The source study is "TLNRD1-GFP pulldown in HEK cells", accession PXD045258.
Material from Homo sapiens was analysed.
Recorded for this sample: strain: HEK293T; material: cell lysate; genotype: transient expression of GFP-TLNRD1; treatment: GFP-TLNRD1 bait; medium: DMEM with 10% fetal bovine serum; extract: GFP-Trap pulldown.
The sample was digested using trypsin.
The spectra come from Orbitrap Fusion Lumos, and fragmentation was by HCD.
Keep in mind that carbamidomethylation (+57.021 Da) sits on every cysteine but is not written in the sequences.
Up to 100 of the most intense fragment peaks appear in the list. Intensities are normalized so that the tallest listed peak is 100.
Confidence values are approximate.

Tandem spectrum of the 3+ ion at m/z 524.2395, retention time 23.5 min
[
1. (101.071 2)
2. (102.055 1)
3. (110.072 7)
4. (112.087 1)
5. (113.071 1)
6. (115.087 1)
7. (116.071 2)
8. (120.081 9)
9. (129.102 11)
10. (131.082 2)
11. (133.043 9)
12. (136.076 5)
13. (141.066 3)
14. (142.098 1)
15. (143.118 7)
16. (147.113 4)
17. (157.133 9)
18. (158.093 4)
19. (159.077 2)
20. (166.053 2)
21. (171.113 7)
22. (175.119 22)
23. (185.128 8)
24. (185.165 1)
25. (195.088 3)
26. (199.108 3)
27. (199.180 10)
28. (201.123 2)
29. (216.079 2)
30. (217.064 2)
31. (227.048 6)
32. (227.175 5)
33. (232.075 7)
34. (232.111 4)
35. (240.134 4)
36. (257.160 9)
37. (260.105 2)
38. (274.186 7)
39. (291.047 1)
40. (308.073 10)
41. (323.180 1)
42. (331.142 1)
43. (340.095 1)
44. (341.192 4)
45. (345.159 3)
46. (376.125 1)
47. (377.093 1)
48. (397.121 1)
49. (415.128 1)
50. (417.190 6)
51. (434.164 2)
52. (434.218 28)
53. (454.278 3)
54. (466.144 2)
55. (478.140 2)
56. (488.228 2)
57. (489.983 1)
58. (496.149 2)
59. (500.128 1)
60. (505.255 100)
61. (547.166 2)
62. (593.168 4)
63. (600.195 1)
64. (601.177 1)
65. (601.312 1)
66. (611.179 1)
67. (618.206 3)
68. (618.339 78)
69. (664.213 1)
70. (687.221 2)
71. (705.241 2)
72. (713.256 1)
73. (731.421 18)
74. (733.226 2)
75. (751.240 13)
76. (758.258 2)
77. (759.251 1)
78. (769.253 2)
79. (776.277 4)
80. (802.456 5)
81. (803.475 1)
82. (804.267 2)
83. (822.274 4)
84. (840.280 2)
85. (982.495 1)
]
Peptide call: CM(ox)STS(fo)ASALLACVR 0.85
Mods: oxidation on M2 and formylation on S5 | Formula: C61H107N19O23S3 | Calculated mass: 1569.6949 Da | Mass error: +1.1 ppm | Cleavages seen: 10 of 13 | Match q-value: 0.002 | Protein match: Talin rod domain-containing protein 1 (TLNRD1, Q9H1K6) | Protein positions: 220-233 | Organism: Homo sapiens | Measured neutral mass: 1569.697 Da | Stretches of unproven order: C1-M2, S3-T4, A6-S7
Peak assignments:
  112.087 R-NH3 immonium
  131.082 int AS-CO
  133.043 a1
  141.066 int AS-H2O
  157.133 int AL-CO
  158.093 y1-NH3
  159.077 int AS
  175.119 y1
  185.128 int AL
  199.180 int LL-CO
  227.175 int LL
  232.075 int AC
  232.111 int CV-CO
  257.160 y2-NH3
  260.105 int CV
  274.186 y2
  308.073 b2
  331.142 int ACV
  345.159 int LAC
  377.093 b3-H2O
  417.190 y3-NH3
  434.218 y3
  478.140 b4-H2O
  488.228 y4-NH3
  496.149 b4
  505.255 y4
  593.168 b5-H2O
  601.312 y5-NH3
  611.179 b5
  618.339 y5
  664.213 b6-H2O
  731.421 y6
  751.240 b7-H2O
  769.253 b7
  802.456 y7
  822.274 b8-H2O
  840.280 b8